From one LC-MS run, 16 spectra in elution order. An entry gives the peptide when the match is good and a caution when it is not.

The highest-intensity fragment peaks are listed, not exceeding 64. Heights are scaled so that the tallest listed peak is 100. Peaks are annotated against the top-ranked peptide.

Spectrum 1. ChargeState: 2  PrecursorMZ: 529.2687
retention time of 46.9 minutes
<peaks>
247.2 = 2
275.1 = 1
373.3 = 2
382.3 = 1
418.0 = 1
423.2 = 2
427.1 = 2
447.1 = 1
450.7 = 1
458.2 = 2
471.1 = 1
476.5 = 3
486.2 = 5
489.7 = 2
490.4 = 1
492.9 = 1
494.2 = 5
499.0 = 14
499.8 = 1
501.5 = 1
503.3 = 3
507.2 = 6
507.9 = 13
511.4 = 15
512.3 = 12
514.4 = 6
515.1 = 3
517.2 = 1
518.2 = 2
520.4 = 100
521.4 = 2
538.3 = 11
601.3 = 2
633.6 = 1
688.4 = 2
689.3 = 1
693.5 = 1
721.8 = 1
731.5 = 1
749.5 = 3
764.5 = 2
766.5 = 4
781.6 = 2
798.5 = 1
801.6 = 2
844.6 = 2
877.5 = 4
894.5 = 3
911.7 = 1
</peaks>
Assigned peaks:
mz,ion
423.2,y3 +YLK
538.3,y4 +D
766.5,y6 +GK(carb)
749.5,y6-NH3
503.3,b4-NH3
894.5,b7-NH3
Shortlist:
* QYGK(carb)DYLK (85%)
* something else (15%)

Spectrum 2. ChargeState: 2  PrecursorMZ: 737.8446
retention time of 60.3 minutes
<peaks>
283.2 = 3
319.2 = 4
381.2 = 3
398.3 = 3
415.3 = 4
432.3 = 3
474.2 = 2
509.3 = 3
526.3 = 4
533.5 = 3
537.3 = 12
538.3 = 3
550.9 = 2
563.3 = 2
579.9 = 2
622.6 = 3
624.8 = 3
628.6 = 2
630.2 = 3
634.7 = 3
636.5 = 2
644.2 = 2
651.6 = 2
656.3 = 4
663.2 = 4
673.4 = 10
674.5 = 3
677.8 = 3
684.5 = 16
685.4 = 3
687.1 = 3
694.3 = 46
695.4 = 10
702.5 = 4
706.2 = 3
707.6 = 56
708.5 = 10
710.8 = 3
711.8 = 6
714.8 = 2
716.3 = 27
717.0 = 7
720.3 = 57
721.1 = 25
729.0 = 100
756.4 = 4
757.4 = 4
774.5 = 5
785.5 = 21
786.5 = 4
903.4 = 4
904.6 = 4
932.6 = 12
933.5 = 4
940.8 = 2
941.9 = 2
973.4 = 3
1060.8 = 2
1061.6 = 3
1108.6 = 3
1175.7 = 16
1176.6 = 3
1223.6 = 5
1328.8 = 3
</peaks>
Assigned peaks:
mz,ion
537.3,y5
684.5,y6 +F
785.5,y7 +T
932.6,y8 +F
1060.8,y9 +Q
1175.7,y10 +D
415.3,b3 +(carb)-QKD
1328.8,b11
432.3,y4-H2O
283.2,b2-NH3
398.3,b3-NH3
526.3,b4-NH3
673.4,b5-NH3
774.5,b6-NH3
1108.6,b9-H2O
1223.6,b10-H2O
729.0,precursor-H2O(2+)
538.3,y5+i
674.5,b5-NH3+i
685.4,y6+i
786.5,y7+i
933.5,y8+i
1176.6,y10+i
Shortlist:
* (carb)-QKDQFTFSTDSK (60%)
* QK(carb)DQFTFSTDSK (25%)

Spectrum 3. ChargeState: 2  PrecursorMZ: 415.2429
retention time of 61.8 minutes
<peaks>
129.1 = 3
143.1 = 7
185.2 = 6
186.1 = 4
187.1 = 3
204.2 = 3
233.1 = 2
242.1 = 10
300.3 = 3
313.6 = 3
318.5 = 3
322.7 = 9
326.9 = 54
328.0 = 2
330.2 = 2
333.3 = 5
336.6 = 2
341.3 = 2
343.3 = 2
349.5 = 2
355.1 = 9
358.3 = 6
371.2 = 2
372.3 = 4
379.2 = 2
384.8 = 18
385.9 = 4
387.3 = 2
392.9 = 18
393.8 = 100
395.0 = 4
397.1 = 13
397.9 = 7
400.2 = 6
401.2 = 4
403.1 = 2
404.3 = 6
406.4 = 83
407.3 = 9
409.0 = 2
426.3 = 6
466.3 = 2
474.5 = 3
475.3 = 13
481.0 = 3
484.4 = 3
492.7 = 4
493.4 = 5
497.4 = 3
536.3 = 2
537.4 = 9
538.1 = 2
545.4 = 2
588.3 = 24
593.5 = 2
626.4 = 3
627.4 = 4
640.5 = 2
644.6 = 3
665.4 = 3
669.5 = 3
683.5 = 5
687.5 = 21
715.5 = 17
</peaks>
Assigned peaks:
mz,ion
333.3,y3 +GEK
404.3,y4 +A
475.3,y5 +A
588.3,y6 +I
687.5,y7 +V
143.1,b1 +(carb)-V
242.1,b2 +V
426.3,b4 +IA
497.4,b5 +A
683.5,b7 +GE
129.1,y1-H2O
669.5,y7-H2O
536.3,b6-H2O
537.4,b6-NH3
665.4,b7-H2O
406.4,precursor-H2O(2+)
Shortlist:
* (carb)-VVIAAGEK (85%)
* something else (15%)

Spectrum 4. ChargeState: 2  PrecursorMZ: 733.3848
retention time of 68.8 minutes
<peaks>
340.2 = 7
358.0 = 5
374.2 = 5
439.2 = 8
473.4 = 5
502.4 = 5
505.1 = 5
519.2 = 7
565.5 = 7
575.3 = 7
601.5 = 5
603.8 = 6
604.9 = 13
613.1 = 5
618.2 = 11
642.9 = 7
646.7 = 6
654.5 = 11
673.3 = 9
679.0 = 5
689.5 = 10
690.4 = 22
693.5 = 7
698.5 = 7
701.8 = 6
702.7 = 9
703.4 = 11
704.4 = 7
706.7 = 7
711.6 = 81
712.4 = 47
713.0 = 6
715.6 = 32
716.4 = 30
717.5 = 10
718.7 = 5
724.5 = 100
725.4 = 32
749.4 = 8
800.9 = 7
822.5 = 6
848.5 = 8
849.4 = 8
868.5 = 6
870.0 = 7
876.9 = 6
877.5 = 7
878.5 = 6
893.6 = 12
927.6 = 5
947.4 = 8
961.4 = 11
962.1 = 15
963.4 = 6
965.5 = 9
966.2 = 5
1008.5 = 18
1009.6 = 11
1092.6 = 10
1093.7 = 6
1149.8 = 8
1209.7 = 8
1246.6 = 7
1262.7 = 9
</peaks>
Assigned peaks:
mz,ion
374.2,y4
848.5,y9
519.2,b4
618.2,b5 +V
749.4,b6 +M
877.5,b8 +GA
1092.6,b10 +SQ
1149.8,b11 +G
1262.7,b12 +I
601.5,b5-NH3
947.4,y10 or b9-NH3
724.5,precursor-H2O(2+)
1093.7,b10+i
Shortlist:
* (carb)-RTAFVMGASQGIGK (55%)
* something else (45%)

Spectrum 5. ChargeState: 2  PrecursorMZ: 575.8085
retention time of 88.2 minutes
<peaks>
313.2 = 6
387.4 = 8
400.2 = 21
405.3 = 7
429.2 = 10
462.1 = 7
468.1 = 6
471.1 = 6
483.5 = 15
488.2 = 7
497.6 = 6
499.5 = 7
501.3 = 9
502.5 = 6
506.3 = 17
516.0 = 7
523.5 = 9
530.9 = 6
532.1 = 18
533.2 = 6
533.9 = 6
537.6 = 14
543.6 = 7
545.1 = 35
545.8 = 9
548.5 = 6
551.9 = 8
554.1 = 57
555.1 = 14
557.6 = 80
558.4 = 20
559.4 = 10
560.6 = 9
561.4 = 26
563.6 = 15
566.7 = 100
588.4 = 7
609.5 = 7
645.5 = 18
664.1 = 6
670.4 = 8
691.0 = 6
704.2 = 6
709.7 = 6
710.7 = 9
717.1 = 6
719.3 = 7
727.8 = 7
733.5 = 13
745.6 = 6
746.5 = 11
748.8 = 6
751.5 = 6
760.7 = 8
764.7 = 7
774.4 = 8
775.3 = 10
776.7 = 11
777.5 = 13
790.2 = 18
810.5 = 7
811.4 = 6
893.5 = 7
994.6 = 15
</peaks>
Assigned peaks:
mz,ion
400.2,y4
501.3,y5 +T
588.4,y6 +S
645.5,y7 +G
746.5,y8 +T
893.5,y9 +F
994.6,y10 +T
405.3,b3 +(carb)-ITF
506.3,b4 +T
751.5,b7 +GST
387.4,b3-H2O
488.2,b4-H2O
733.5,b7-H2O
566.7,precursor-H2O(2+)
Shortlist:
* (carb)-ITFTGSTPVGK (90%)

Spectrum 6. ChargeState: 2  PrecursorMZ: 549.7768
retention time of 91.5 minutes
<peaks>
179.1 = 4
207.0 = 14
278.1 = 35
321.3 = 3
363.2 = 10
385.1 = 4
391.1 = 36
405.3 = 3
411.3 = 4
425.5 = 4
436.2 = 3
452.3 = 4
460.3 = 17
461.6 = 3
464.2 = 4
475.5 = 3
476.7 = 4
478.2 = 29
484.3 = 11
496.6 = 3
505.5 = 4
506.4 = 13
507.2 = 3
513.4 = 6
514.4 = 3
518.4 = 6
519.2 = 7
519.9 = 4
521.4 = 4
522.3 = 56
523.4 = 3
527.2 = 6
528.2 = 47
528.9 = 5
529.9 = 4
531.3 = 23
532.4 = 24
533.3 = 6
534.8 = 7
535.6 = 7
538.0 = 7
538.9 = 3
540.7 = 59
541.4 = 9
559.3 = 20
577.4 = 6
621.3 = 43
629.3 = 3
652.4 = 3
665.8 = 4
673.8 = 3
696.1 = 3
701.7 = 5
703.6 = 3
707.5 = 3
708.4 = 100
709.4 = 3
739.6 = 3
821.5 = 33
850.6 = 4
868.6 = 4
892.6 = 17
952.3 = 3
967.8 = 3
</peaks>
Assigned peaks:
mz,ion
522.3,y4
621.3,y5 +V
708.4,y6 +S
821.5,y7 +I
892.6,y8 +A
207.0,b1 +(carb)-Y
278.1,b2 +A
391.1,b3 +I
478.2,b4 +S
952.3,b8
460.3,b4-H2O
559.3,b5-H2O
179.1,a1
363.2,a3
540.7,precursor-H2O(2+)
523.4,y4+i
709.4,y6+i
Shortlist:
* (carb)-YAISVPYDK (90%)

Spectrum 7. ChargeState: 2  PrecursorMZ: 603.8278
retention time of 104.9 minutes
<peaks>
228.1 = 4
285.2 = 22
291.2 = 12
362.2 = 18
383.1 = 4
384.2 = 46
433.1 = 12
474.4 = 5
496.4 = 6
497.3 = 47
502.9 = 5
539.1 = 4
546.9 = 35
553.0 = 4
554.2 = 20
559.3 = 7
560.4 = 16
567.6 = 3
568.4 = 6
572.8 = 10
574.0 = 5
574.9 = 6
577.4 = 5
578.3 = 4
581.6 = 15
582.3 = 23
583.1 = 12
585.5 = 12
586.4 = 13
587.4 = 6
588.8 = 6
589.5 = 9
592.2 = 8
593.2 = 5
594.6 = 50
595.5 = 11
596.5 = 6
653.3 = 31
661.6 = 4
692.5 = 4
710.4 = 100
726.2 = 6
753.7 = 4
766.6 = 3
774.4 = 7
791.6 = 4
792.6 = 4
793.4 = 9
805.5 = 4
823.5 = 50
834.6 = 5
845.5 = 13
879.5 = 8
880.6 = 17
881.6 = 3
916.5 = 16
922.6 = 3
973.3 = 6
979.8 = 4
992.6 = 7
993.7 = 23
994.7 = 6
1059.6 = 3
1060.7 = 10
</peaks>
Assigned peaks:
mz,ion
291.2,y3 +GSK
362.2,y4 +A
433.1,y5 +A
653.3,y7 +GY
710.4,y8 +G
823.5,y9 +L
922.6,y10 +V
546.9,y12(2+) +IG
228.1,b2 +(carb)-AI
285.2,b3 +G
384.2,b4 +V
497.3,b5 +L
554.2,b6 +G
774.4,b8 +GY
845.5,b9 +A
916.5,b10 +A
1060.7,b12 +GS
594.6,precursor-H2O(2+)
Shortlist:
* (carb)-AIGVLGGYAAGSK (90%)

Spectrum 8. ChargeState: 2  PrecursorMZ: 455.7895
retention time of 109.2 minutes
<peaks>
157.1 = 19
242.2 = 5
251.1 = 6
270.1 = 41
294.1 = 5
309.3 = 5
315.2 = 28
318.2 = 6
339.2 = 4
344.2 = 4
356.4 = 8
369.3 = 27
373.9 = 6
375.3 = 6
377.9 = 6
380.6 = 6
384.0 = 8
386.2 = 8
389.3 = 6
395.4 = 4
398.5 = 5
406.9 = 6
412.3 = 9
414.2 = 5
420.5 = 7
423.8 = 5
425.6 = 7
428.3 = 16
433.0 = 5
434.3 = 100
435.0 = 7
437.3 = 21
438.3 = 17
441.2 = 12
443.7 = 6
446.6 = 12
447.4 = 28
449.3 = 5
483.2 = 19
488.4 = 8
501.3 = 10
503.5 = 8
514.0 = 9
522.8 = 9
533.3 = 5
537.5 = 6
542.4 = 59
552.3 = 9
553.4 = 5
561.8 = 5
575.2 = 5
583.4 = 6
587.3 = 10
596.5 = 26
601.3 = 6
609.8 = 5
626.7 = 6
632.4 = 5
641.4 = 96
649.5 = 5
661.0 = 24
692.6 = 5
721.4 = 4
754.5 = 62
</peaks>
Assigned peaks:
mz,ion
315.2,y3 +PAK
428.3,y4 +I
542.4,y5 +N
641.4,y6 +V
754.5,y7 +L
157.1,b1 +(carb)-L
270.1,b2 +L
369.3,b3 +V
483.2,b4 +N
596.5,b5 +I
242.2,a2
446.6,precursor-H2O(2+)
Shortlist:
* (carb)-LLVNIPAK (90%)

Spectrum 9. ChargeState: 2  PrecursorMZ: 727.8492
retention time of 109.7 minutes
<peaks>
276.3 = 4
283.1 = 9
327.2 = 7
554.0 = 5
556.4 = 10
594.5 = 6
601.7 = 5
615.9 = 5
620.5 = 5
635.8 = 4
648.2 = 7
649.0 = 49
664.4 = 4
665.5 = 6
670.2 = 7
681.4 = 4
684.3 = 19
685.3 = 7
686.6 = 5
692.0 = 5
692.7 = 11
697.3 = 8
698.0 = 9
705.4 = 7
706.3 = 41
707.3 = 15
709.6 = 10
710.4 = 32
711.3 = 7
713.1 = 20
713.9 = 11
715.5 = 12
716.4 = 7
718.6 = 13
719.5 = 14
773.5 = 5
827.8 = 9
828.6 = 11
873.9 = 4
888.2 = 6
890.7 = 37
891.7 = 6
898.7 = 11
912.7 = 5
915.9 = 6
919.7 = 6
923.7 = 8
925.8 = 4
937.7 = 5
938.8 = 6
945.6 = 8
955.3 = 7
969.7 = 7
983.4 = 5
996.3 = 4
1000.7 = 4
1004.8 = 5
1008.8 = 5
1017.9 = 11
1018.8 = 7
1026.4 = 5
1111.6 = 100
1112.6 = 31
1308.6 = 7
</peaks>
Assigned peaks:
mz,ion
276.3,y2 +EK
665.5,y5 +FLE
828.6,y6 +Y
1111.6,y8 +PW
556.4,y8(2+)
620.5,y9(2+) +K
649.0,y10(2+) +G
1308.6,b10
648.2,y5-NH3
996.3,y7-H2O
327.2,b3-NH3
718.6,precursor-H2O(2+)
1112.6,y8+i
Shortlist:
* (carb)-DGKPWYFLEEK (85%)
* something else (15%)

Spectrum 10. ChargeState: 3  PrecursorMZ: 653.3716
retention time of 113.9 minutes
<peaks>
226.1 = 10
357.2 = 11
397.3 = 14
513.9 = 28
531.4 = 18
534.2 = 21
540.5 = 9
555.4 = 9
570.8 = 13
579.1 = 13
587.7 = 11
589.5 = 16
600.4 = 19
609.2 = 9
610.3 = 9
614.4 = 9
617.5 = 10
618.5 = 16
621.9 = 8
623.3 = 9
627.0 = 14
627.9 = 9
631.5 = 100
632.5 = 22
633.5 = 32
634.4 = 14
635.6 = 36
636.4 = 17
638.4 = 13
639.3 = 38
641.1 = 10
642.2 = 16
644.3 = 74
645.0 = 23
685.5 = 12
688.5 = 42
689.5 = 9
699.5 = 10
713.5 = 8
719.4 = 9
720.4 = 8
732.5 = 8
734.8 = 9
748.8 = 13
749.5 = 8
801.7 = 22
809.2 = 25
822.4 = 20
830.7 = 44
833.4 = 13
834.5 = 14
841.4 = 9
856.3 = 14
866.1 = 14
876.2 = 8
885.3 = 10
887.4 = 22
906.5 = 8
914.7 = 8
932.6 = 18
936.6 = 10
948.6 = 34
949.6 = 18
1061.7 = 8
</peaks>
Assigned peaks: -
Shortlist: unidentified

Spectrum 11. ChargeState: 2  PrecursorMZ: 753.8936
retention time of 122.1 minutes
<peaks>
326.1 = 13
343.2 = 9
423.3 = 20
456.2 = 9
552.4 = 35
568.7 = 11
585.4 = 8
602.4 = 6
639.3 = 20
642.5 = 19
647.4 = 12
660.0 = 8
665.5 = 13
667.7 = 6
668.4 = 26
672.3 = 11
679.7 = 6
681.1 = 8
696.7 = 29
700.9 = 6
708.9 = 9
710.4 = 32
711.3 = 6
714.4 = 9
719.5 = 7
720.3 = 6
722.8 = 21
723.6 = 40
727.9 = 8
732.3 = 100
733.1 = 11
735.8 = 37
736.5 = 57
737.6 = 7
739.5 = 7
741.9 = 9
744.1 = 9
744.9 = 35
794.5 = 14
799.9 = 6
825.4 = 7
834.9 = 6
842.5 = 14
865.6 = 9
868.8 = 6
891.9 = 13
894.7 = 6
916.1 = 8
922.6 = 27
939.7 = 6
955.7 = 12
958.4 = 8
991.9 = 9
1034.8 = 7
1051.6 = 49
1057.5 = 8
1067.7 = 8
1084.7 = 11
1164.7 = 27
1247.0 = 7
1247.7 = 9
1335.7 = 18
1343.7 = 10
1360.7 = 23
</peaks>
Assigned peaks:
mz,ion
423.3,y3 +LYK
552.4,y4 +E
639.3,y5 +S
865.6,y7 +IL
1051.6,y9 +DA
647.4,y11(2+) +QN
456.2,b4
642.5,b6 +DA
955.7,b9 +ILS
1084.7,b10 +E
1360.7,b12 +LY
1067.7,b10-NH3
1343.7,b12-NH3
744.9,precursor-H2O(2+)
Shortlist:
* (carb)-AVQNDAILSELYK (85%)
* something else (15%)

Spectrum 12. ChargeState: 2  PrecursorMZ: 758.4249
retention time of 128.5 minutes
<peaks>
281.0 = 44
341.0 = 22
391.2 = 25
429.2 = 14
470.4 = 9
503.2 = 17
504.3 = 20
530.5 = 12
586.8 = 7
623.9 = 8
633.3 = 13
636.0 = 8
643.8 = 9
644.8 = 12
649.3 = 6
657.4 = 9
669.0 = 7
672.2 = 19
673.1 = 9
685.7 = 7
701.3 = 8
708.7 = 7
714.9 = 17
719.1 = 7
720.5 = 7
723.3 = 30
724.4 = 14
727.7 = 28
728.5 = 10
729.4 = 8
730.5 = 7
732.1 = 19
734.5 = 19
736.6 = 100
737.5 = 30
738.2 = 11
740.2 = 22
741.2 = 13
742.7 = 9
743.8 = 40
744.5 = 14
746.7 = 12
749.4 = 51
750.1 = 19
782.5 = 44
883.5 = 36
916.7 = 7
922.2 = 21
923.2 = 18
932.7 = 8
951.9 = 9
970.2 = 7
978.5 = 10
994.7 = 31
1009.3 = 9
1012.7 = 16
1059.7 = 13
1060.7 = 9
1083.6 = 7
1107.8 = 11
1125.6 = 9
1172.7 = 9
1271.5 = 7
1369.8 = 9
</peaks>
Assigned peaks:
mz,ion
470.4,y4
782.5,y7 +PTN
883.5,y8 +T
1012.7,y9 +E
644.8,y11(2+) +YI
701.3,y12(2+) +I
391.2,b3 +(carb)-AIY
504.3,b4 +I
633.3,b5 +E
734.5,b6 +T
1369.8,b12
636.0,y11-H2O(2+)
1125.6,b10-H2O or y10
749.4,precursor-H2O(2+)
Shortlist:
* (carb)-AIYIETPTNPLLK (90%)

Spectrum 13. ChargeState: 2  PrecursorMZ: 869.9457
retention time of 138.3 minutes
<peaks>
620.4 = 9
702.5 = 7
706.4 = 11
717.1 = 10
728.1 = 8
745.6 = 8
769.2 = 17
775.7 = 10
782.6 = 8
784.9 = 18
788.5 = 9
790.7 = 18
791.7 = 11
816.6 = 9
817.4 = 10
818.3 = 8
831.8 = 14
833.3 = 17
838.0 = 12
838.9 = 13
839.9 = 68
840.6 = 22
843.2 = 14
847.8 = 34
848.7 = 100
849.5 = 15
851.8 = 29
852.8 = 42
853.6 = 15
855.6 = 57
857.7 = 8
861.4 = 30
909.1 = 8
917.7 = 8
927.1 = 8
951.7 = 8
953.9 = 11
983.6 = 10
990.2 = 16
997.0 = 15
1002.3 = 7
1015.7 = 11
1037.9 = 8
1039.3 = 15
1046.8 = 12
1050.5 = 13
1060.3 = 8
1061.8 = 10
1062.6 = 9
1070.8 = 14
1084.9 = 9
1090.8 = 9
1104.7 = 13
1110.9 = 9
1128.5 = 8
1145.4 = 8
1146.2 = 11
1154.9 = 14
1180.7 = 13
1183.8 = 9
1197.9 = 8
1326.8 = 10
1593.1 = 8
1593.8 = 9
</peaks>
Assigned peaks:
mz,ion
951.7,y9
1050.5,y10 +V
1197.9,y11 +F
1326.8,y12 +E
728.1,y13(2+) +Q
788.5,b6
1015.7,b8 +AR
706.4,y7-H2O
Shortlist:
* (carb)-QLQEFVARFSANASK (40%)
* something else (60%)

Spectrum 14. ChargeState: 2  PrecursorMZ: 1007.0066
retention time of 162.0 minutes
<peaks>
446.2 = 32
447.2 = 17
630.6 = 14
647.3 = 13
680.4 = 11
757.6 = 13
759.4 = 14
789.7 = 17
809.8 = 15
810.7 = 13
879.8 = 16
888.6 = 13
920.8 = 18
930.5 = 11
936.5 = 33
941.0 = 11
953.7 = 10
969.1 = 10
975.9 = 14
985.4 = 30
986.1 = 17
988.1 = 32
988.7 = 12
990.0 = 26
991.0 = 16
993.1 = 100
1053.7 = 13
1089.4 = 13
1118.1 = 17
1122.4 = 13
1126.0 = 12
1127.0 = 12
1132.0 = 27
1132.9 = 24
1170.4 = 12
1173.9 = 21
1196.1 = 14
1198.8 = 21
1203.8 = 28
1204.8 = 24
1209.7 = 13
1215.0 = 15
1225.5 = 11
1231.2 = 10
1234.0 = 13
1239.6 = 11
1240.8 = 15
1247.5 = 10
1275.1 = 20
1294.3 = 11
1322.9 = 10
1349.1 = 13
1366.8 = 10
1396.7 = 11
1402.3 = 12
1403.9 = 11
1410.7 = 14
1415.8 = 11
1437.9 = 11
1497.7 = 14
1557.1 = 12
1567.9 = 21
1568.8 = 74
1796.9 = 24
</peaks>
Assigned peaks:
mz,ion
446.2,y4
630.6,y6 +LA
759.4,y7 +E
888.6,y8 +E
1203.8,y11 +SDL
1366.8,y12 +Y
647.3,b5
1567.9,b13
1204.8,y11+i
Shortlist:
* (carb)-TFIEIYSDLEELADIAK (40%)
* something else (60%)

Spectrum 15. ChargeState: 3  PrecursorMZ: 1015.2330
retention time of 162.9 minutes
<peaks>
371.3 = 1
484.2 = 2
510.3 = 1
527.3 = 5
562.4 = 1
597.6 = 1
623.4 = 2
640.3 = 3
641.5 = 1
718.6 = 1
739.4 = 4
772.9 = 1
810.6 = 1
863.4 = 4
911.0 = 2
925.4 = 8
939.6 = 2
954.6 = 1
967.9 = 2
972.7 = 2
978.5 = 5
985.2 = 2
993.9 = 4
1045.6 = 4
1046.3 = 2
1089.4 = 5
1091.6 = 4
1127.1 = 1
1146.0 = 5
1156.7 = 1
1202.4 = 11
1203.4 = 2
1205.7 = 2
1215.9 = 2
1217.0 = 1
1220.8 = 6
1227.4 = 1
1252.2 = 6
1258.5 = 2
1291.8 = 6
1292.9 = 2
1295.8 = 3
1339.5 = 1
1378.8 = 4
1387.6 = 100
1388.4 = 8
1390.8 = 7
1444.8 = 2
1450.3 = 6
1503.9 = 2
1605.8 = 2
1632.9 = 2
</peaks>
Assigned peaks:
mz,ion
972.7,y9
1045.6,y19(2+)
1089.4,y20(2+) +S
1146.0,y21(2+) +L
1202.4,y22(2+) +I
1252.2,y23(2+) +V
1387.6,y26(2+) +PSS
925.4,y26(3+)
640.3,y6-H2O
Shortlist:
* (cam)-VNPSSVILSGVLLLEHLGWNEAADLVIK (35%)
* something else (65%)

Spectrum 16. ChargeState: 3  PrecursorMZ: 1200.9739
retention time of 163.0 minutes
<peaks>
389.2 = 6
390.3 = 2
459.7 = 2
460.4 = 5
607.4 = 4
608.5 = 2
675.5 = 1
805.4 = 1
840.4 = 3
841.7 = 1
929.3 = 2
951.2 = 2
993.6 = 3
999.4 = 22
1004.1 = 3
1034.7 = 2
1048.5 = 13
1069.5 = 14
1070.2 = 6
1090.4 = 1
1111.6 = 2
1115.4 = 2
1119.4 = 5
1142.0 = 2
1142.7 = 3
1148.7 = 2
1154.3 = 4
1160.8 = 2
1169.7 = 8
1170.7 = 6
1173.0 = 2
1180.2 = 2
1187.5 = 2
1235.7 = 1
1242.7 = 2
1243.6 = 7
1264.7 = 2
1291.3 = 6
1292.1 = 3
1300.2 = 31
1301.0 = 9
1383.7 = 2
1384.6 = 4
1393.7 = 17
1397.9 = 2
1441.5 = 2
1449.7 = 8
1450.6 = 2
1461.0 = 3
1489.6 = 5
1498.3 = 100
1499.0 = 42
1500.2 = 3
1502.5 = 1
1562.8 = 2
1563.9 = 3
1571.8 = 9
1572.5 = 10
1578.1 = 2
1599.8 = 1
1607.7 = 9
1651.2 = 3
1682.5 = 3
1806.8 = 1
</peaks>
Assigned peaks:
mz,ion
1069.5,y19(2+)
1242.7,y22(2+) +FTV
1300.2,y23(2+) +N
1449.7,y25(2+) +LW
1571.8,y27(2+) +FP
389.2,b3 +(carb)-VVF
460.4,b4 +A
607.4,b5 +F
1173.0,b20(2+)
390.3,b3+i
608.5,b5+i
Shortlist:
* (carb)-VVFAFPLWNFTVPAVLHTYVDYLSRAGVTFK (35%)
* something else (65%)

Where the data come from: Taxon: Bacillus subtilis subsp. subtilis str. 168. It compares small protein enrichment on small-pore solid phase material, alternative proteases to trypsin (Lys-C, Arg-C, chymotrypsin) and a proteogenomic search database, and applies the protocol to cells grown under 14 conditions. The peptides come from proteins digested with trypsin. Fragmentation type: CID. The fragment scans are low resolution (about ±0.5 m/z).